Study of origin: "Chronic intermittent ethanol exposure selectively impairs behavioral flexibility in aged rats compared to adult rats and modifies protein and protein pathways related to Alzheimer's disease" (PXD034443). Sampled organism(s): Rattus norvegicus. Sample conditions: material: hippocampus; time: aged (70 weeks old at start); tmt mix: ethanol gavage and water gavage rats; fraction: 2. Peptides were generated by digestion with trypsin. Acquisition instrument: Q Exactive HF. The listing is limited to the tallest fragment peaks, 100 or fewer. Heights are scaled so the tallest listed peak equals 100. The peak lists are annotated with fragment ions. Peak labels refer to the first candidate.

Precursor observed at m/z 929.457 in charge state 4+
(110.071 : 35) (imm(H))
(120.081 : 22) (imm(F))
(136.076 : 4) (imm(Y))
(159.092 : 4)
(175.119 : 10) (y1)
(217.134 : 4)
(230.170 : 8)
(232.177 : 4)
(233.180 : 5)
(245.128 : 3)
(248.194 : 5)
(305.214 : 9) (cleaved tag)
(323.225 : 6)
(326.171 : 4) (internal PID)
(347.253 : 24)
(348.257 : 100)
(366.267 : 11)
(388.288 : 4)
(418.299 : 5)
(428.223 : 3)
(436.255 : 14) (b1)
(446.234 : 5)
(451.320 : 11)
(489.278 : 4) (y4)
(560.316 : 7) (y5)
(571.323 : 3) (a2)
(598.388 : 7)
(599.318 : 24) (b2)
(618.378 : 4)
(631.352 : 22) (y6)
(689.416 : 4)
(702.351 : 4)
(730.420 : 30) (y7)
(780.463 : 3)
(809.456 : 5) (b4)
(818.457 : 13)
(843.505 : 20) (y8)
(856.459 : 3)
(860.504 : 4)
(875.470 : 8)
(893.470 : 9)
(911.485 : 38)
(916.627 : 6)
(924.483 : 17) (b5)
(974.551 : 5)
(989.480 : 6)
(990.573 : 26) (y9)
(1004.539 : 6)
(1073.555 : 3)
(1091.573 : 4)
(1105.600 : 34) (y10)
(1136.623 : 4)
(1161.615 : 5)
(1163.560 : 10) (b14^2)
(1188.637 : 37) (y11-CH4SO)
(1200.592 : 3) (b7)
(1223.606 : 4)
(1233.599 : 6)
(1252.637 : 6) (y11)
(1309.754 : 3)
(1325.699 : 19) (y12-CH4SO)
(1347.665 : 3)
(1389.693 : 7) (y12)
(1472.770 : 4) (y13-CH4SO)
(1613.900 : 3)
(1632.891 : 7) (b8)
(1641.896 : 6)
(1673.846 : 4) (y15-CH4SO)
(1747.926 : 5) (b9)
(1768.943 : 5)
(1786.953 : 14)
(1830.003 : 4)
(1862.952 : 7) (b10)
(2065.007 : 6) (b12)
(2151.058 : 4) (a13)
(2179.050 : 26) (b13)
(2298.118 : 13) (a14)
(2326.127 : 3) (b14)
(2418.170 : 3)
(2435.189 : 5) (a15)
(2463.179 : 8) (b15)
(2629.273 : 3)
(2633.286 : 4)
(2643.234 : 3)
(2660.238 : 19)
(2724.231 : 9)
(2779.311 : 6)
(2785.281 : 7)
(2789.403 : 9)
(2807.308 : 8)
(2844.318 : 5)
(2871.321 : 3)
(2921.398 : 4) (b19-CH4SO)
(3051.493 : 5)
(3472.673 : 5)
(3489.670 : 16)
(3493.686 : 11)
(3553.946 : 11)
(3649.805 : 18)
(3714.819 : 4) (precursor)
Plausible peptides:
#1 [TMTpro]-MYPIDFEK[TMTpro]DDDSNFHM[Oxidation]DFIVAASNLR (confidence 99%)
Mods: a TMTpro tag on the N-terminus, a TMTpro tag on K8 and oxidation on M16
Molecular formula: C153[13C]14H250N36[15N]4O51S2
Calculated mass: 3713.7991 Da
Explained intensity: 47%
Backbone bonds with an ion: 20 of 25
From protein: Ubiquitin-like modifier-activating enzyme 1 (Uba1, Q5U300)
Order not shown by the fragments: P3-I4, F6-E7, D11-S12, S23-L25